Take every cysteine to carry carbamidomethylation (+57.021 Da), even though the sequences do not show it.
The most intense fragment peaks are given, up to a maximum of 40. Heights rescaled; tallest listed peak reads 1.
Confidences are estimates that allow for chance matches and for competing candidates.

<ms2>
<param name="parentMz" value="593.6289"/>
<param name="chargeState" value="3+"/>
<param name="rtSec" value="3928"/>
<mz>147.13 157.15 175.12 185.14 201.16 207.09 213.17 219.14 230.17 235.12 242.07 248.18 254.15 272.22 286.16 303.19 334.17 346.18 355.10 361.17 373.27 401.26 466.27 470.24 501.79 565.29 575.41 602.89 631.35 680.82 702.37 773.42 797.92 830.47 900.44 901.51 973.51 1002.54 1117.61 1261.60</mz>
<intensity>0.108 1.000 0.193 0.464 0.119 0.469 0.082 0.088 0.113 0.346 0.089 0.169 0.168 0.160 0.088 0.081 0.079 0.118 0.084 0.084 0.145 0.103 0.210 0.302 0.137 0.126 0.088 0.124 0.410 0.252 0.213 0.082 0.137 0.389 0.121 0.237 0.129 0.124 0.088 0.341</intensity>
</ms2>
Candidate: AISFVGSDTAGAHVYQR (prob. 0.99)
Share of listed intensity explained: 68%; Bond coverage: 15 of 16; Taxon: Prymnesium parvum; Order not fixed by the main ion series: A1-I2
Fragment matches: {"157.15": "a2 or y1-H2O", "175.12": "y1", "185.14": "b2", "254.15": "b3-H2O", "272.22": "b3", "286.16": "y2-NH3", "303.19": "y2", "373.27": "y10³⁺", "401.26": "b4-H2O", "466.27": "y3", "501.79": "y9²⁺", "565.29": "y4", "575.41": "b6", "602.89": "y11²⁺", "631.35": "y12²⁺", "680.82": "y13²⁺", "702.37": "y5", "773.42": "y6", "797.92": "y15²⁺", "830.47": "y7", "901.51": "y8", "1002.54": "y9", "1117.61": "y10", "1261.60": "y12"}

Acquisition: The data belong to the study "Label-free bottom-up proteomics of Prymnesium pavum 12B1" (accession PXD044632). The origin of the sample is Prymnesium parvum. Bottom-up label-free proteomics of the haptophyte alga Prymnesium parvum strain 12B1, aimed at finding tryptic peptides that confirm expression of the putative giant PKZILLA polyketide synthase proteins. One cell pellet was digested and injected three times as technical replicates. Sample details: strain: 12B1; material: lyophilized cell pellet; extract: tryptic peptides (urea/SDS lysate). The digesting enzyme was trypsin. The mass spectrometer used was Orbitrap Fusion, with HCD as the fragmentation method. MS2 resolution: low (0.5 m/z tolerance).